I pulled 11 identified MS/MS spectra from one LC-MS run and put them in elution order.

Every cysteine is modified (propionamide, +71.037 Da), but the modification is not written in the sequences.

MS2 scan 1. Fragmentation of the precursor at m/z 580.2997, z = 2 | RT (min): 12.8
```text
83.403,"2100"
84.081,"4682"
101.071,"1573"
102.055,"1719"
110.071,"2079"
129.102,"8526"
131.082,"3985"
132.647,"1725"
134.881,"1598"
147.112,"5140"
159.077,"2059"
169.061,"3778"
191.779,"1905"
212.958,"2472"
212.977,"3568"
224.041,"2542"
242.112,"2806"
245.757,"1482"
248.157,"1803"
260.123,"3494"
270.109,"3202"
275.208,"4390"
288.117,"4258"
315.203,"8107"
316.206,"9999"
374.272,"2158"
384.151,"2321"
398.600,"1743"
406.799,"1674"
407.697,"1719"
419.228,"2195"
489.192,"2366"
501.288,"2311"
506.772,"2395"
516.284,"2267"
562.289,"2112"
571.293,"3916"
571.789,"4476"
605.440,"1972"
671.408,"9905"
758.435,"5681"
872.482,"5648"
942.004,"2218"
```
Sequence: [+42.0106]-SGTNSPEAVKK (almost certain, 99%)
Molecular formula: C48H82N14O19 | Taxon: Bos taurus | Precursor neutral mass: 1158.585 Da
Fragment ions: {"Imm-K-NH3": 84.08, "a1": 102.06, "y1-H2O": 129.10, "y1": 147.11, "a2": 159.08, "b2-H2O": 169.06, "a3": 260.12, "b3-H2O": 270.11, "y2": 275.21, "b3": 288.12, "y3": 374.27, "b4-H2O": 384.15, "b5": 489.19, "y10-H2O^2": 506.77, "parent-H2O^2": 571.29, "parent-NH3^2": 571.79, "y6": 671.41, "y7": 758.44, "y8": 872.48}

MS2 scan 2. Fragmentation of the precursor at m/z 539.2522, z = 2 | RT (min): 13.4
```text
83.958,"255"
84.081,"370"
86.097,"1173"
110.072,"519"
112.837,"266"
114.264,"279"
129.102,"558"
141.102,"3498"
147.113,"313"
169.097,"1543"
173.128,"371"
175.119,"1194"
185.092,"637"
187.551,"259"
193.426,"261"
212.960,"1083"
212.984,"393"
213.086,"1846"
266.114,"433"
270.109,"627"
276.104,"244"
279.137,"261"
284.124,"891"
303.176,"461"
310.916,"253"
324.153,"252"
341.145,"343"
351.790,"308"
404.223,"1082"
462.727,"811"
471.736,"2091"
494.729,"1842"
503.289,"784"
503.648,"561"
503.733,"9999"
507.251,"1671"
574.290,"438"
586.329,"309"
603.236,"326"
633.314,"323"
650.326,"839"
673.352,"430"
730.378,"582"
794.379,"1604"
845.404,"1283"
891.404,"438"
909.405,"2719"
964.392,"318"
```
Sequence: APDGSM[+15.9949]VTQR (almost certain, 99%)
Molecular formula: C42H72N14O17S | Taxon: Bos taurus | Precursor neutral mass: 1076.490 Da
Fragment ions: {"a2": 141.10, "b2": 169.10, "y1": 175.12, "internal PD-CO": 185.09, "internal PD": 213.09, "b3-H2O": 266.11, "internal PDG": 270.11, "b3": 284.12, "y2": 303.18, "b4": 341.15, "y3": 404.22, "y9-CH4SO^2": 471.74, "y9-H2O^2": 494.73, "y4": 503.29, "y9^2": 503.73, "parent-CH4SO^2": 507.25, "y5-CH4SO": 586.33, "y5": 650.33, "y7-CH4SO": 730.38, "y7": 794.38, "y8-CH4SO": 845.40, "y8-H2O": 891.40, "y8": 909.41}

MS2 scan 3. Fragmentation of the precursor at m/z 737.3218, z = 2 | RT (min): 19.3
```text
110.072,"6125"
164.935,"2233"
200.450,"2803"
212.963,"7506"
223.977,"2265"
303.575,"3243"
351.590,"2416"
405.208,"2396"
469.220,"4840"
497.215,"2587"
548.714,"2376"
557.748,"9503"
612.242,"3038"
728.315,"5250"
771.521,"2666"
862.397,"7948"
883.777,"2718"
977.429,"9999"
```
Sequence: [-17.0265]-QTFHDGSQGQTER (highly likely, 90%)
Molecular formula: C60H88N20O24 | Taxon: Bos taurus | Precursor neutral mass: 1472.629 Da
Fragment ions: {"Imm-H": 110.07, "y3": 405.21, "a4": 469.22, "b4": 497.22, "y10^2": 557.75, "b5": 612.24, "parent-H2O^2": 728.32, "y8": 862.40, "y9": 977.43}

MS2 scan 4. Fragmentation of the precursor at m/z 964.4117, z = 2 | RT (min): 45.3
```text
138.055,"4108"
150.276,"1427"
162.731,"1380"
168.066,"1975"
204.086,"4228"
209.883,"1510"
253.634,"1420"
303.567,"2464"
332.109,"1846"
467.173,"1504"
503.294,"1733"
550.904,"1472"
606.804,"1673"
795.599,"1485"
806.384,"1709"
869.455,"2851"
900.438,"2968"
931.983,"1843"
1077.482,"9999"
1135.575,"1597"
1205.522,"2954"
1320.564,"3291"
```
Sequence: TDDYLDQPCCETINR (highly likely, 90%)
Molecular formula: C78H122N22O31S2 | Taxon: Bos taurus | Precursor neutral mass: 1926.809 Da
Fragment ions: {"b3": 332.11, "y4": 503.29, "y6": 806.38, "y8": 1077.48, "y10": 1320.56}

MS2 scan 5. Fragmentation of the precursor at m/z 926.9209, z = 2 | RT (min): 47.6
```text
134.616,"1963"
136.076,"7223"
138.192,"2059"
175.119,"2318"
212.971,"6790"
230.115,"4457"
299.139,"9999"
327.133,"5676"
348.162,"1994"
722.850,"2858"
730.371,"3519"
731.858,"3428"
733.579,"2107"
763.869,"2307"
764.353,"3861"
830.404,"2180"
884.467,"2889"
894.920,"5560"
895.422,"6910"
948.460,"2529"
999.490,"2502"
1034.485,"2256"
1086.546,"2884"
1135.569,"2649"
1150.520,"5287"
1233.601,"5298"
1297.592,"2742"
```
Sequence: YYTQFSDHM[+15.9949]TFLQR (highly likely, 90%)
Molecular formula: C84H117N21O25S | Precursor neutral mass: 1851.827 Da
Fragment ions: {"Imm-Y": 136.08, "y1": 175.12, "a2": 299.14, "b2": 327.13, "y12-CH4SO^2": 731.86, "y12^2": 763.87, "y7-CH4SO": 884.47, "parent-CH4SO^2": 894.92, "parent-CH4SO^2 iso1": 895.42, "y7": 948.46, "y8-CH4SO": 999.49, "y9": 1150.52, "y10-CH4SO": 1233.60, "y10": 1297.59}

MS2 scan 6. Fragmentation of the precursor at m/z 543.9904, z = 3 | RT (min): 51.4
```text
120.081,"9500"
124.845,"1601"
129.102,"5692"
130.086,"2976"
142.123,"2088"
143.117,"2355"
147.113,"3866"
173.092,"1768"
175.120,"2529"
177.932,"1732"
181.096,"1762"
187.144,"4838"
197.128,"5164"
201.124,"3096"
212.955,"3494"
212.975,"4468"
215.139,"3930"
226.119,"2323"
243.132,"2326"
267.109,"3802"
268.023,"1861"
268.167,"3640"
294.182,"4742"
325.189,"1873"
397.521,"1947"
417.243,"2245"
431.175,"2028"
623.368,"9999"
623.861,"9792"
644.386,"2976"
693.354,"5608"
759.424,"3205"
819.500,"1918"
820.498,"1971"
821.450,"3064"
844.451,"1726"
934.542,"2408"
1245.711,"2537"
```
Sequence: LTAVPTLLKYGTPQK (highly likely, 90%)
Molecular formula: C76H128N18O21 | Precursor neutral mass: 1628.949 Da
Fragment ions: {"y1-H2O": 129.10, "y1-NH3": 130.09, "y1": 147.11, "a2": 187.14, "b2-H2O": 197.13, "b2": 215.14, "b3-H2O": 268.17, "y11^2": 623.37, "y6": 693.35, "y7": 821.45, "y8": 934.54, "y11": 1245.71}

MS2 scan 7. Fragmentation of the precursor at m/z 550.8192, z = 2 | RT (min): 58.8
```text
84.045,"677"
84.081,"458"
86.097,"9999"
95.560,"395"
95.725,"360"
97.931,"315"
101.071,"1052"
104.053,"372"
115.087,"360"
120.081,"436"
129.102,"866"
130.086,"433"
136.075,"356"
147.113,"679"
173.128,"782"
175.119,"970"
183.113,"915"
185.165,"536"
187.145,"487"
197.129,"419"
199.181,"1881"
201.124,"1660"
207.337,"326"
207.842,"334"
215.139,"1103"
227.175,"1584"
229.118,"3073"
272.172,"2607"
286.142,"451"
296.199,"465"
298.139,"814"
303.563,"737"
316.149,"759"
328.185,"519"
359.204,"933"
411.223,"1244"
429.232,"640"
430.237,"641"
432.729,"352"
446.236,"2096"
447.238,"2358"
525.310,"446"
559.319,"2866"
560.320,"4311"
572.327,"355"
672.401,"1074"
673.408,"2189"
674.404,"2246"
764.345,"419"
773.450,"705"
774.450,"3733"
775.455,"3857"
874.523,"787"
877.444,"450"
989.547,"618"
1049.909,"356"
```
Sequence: LDVTILSPSR (almost certain, 99%)
Molecular formula: C48H85N13O16 | Taxon: Bos taurus | Precursor neutral mass: 1099.624 Da
Fragment ions: {"Imm-L/I": 86.10, "y1": 175.12, "a2": 201.12, "b2": 229.12, "internal DVT-H2O": 298.14, "internal DVT": 316.15, "b3": 328.19, "y3": 359.20, "b4-H2O": 411.22, "b4": 429.23, "y4": 446.24, "y5": 559.32, "y6": 672.40, "y7": 773.45}

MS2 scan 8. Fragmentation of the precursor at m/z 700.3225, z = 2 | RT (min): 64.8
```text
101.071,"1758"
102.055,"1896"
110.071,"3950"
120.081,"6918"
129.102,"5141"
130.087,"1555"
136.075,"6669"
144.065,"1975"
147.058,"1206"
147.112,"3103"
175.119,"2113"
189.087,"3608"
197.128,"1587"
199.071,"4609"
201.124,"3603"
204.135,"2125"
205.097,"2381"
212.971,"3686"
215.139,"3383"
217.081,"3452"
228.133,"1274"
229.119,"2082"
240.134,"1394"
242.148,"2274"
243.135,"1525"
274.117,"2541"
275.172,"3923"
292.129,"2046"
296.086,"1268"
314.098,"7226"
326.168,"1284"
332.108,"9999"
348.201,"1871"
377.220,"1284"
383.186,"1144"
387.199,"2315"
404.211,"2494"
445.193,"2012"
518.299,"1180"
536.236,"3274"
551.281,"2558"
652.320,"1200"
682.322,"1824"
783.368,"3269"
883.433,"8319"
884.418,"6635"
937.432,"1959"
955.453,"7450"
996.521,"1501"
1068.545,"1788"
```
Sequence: DTDLATTMFEAGK (almost certain, 99%)
Molecular formula: C59H94N14O23S | Taxon: Bos taurus | Precursor neutral mass: 1398.630 Da
Fragment ions: {"Imm-E": 102.06, "Imm-F": 120.08, "y1-H2O": 129.10, "y1-NH3": 130.09, "y1": 147.11, "a2": 189.09, "b2-H2O": 199.07, "internal DL-CO": 201.12, "y2": 204.14, "b2": 217.08, "internal DL": 229.12, "y3": 275.17, "b3-H2O": 314.10, "b3": 332.11, "y7-H2O^2": 383.19, "y4": 404.21, "b4": 445.19, "y5": 551.28, "y6": 682.32, "y7": 783.37, "y8": 884.42, "y9": 955.45, "y10": 1068.55}

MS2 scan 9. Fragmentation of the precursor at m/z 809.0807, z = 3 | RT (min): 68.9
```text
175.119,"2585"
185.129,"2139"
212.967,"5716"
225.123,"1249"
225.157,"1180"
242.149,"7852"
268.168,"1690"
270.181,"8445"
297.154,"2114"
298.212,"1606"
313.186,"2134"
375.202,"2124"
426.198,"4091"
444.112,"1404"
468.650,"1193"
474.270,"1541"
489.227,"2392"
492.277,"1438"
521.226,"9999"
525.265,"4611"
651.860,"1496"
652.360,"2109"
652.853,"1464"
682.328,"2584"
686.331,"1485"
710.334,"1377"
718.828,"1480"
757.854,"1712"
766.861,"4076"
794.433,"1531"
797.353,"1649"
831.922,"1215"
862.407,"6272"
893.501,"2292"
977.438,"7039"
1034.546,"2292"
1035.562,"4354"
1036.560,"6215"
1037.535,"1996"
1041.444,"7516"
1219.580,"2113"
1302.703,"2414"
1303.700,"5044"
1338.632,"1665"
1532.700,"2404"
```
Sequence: GVIVPAQEVPPPTVPM[+15.9949]DYSWAR (highly likely, 90%)
Molecular formula: C111H169N27O32S | Taxon: Bos taurus | Precursor neutral mass: 2424.220 Da
Fragment ions: {"y1": 175.12, "b3": 270.18, "internal PAQ": 297.15, "internal PAQE": 426.20, "y8-CH4SO^2": 489.23, "internal PPPTV": 492.28, "y8^2": 521.23, "internal PAQEV": 525.27, "y5": 682.33, "y13-H2O^2": 757.85, "y13^2": 766.86, "b8": 794.43, "y6": 797.35, "b9": 893.50, "y8-CH4SO": 977.44, "y8": 1041.44, "y13": 1532.70}

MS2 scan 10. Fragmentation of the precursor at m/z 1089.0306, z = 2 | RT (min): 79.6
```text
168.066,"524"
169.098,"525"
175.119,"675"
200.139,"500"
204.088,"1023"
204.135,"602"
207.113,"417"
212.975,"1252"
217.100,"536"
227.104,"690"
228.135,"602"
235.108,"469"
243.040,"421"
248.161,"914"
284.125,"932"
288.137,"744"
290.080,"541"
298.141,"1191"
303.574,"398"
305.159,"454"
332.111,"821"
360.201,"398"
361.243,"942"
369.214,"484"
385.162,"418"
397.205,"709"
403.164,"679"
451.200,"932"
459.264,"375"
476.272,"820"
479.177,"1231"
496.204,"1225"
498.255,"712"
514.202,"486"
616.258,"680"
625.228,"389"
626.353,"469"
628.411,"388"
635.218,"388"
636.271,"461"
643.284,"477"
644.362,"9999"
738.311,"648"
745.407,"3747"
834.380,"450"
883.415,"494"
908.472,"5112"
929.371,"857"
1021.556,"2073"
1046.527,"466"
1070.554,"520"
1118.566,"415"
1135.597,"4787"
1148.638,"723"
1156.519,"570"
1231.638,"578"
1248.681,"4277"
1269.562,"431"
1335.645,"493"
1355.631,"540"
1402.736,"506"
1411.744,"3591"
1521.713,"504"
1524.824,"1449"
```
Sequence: FSEDCLYLNIYTPADLTK (almost certain, 99%)
Molecular formula: C99H149N21O32S | Precursor neutral mass: 2176.047 Da
Fragment ions: {"internal PA": 169.10, "internal LN-CO": 200.14, "a2": 207.11, "b2-H2O": 217.10, "internal LN": 228.14, "b2": 235.11, "y2": 248.16, "internal PAD": 284.13, "internal CL": 288.14, "internal DC": 290.08, "internal SED": 332.11, "y3": 361.24, "internal PADL": 397.21, "internal DCL": 403.16, "internal CLY": 451.20, "y4": 476.27, "b4": 479.18, "internal PADLT": 498.26, "y6-H2O": 626.35, "b5-H2O": 635.22, "y6": 644.36, "y7": 745.41, "y8": 908.47, "b7": 929.37, "y9": 1021.56, "y10-NH3": 1118.57, "y10": 1135.60, "y11": 1248.68, "y12": 1411.74, "y13": 1524.82}

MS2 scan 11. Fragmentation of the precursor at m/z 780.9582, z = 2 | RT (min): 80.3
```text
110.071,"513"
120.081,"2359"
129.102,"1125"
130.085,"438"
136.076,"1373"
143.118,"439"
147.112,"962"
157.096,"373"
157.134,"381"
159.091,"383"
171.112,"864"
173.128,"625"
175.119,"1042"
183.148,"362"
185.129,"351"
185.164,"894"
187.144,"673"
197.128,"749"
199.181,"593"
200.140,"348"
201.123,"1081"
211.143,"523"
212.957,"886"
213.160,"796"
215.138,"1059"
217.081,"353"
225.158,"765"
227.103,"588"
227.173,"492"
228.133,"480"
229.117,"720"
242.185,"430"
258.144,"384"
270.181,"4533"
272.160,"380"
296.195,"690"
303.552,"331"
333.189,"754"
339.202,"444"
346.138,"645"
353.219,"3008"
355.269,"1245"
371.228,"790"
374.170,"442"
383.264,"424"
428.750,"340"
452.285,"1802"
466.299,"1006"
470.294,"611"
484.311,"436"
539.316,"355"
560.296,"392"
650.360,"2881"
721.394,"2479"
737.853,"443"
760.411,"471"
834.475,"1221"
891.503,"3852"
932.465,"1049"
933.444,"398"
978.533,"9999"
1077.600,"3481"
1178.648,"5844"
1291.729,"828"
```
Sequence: IGVITVSGLAGFISAR (almost certain, 99%)
Molecular formula: C71H121N19O20 | Precursor neutral mass: 1559.902 Da
Fragment ions: {"Imm-F": 120.08, "internal GV-CO": 129.10, "a2": 143.12, "internal GV": 157.10, "internal LA-CO": 157.13, "b2": 171.11, "internal TV-CO": 173.13, "y1": 175.12, "internal LA": 185.13, "internal VI-CO": 185.16, "internal IT-CO": 187.14, "internal IT-H2O": 197.13, "internal TV": 201.12, "internal VI": 213.16, "internal IT": 215.14, "a3": 242.19, "internal SGL": 258.14, "b3": 270.18, "internal ISA": 272.16, "y3": 333.19, "a4": 355.27, "internal GVIT": 371.23, "b4": 383.26, "b5-H2O": 466.30, "b5": 484.31, "y6": 650.36, "y7": 721.39, "y8": 834.48, "y9": 891.50, "y10": 978.53, "y11": 1077.60, "y12": 1178.65, "y13": 1291.73}

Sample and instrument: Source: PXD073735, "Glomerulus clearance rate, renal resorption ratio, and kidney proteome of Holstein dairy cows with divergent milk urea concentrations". The origin of the sample is Bos taurus. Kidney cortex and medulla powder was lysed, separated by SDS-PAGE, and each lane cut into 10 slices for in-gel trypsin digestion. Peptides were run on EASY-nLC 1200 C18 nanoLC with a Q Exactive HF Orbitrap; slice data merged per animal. The peptides result from digestion with trypsin. Instrument = Q Exactive HF.